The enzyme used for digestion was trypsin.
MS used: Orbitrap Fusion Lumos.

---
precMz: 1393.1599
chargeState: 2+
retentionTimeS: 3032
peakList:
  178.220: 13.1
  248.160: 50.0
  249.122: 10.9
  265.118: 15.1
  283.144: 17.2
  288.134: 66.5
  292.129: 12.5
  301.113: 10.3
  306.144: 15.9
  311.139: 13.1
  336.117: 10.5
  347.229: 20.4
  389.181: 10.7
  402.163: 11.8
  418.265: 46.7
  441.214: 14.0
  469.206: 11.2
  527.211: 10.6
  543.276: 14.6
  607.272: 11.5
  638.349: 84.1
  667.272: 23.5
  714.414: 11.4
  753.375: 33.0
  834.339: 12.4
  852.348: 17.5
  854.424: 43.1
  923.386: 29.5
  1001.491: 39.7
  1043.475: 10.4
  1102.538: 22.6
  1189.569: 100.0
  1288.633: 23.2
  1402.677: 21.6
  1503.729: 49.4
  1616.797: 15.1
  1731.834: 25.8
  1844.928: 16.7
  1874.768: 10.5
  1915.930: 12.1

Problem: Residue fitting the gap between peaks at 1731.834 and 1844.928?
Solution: A residue mass of 113.084, that of leucine or isoleucine (L/I), matches the observed gap of 113.094.

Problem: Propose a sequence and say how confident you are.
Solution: GTFYTDGQALDITNVSTFTDGYAVTK, 99%

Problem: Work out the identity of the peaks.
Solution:
y2 248.16
internal TF 249.12
internal YT 265.12
internal FY-CO 283.14
b3-H2O 288.13
internal GYA 292.13
internal DGQ 301.11
b3 306.14
internal FY 311.14
internal DGY 336.12
y3 347.23
internal TDGQ 402.16
y4 418.27
a4 441.21
b4 469.21
internal FYTD 527.21
y6 638.35
b6-H2O 667.27
y7 753.38
b8-H2O 852.35
y8 854.42
b9-H2O 923.39
y9 1001.49
y10 1102.54
y11 1189.57
y12 1288.63
y13 1402.68
y14 1503.73
y16 1731.83
y17 1844.93

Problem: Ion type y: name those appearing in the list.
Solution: y2, y3, y4, y6, y7, y8, y9, y10, y11, y12, y13, y14, y16 and y17.

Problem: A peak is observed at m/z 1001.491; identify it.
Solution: It is y9 at m/z 1001.491: the last 9 residues (FTDGYAVTK), charge 1+.

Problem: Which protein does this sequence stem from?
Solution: RagB/SusD domain protein (Fjoh_1406, A5FK32), residues 365 to 390.

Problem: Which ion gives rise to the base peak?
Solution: That peak, m/z 1189.569, is y11: the last 11 residues (STFTDGYAVTK), charge 1+.